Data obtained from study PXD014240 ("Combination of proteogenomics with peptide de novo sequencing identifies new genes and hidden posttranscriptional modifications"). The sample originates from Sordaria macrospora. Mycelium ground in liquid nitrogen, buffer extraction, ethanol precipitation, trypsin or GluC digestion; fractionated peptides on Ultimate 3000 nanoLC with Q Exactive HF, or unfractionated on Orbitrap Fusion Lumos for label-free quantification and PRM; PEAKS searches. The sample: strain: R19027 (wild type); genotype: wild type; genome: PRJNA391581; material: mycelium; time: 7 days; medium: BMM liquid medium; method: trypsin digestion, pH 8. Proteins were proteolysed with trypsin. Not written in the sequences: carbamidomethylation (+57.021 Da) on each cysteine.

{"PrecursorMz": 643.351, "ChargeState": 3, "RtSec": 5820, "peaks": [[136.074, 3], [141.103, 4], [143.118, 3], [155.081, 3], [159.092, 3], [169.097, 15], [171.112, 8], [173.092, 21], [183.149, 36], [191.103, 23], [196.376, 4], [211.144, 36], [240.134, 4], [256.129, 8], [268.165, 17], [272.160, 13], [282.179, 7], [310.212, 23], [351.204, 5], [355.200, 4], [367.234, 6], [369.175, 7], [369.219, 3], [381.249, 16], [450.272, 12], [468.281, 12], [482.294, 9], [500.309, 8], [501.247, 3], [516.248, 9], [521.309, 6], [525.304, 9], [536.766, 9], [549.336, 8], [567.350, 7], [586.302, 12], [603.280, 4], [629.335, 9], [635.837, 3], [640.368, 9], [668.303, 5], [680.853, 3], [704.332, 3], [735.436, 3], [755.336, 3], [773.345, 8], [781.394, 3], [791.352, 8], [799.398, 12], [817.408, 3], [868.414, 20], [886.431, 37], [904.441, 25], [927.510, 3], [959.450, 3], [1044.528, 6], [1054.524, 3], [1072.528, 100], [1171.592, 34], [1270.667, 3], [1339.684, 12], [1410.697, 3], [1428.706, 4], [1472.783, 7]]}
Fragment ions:
191.103 → y2 +AT
500.309 → y5 +PIV
211.144 → b2 +IP
268.165 → b3 +G
367.234 → b4 +V
629.335 → b6 +DF
817.408 → b8 +ST
904.441 → b9 +S
1072.528 → b11 +PA
1171.592 → b12 +V
1270.667 → b13 +V
173.092 → y2-H2O
272.160 → y3-H2O
482.294 → y5-H2O
640.368 → y7-H2O
799.398 → b8-H2O
886.431 → b9-H2O
1054.524 → b11-H2O
1339.684 → b14-H2O
183.149 → a2
141.103 → internal-PA-CO
143.118 → internal-AV-CO
155.081 → internal-PG
169.097 → internal-PA
171.112 → internal-AV
256.129 → internal-SPA
282.179 → internal-API
310.212 → internal-PIV
355.200 → internal-SPAV
369.175 → internal-PGVD
381.249 → internal-APIV
516.248 → internal-PGVDF
525.304 → internal-PAVVSA
603.280 → internal-PGVDFS
Call: IPGVDFSTSPAVVSAPIVAT
Estimated confidence: secure
Chemical formula: C88H142N20O28
Monoisotopic mass: 1927.0302 Da
Backbone bonds with an ion: 11 of 19
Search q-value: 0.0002
From protein: Uncharacterized protein (SMACR_06292, A0A8S8ZWH9)
Protein's organism: Sordaria macrospora
Cleavage: one end was not made by the enzyme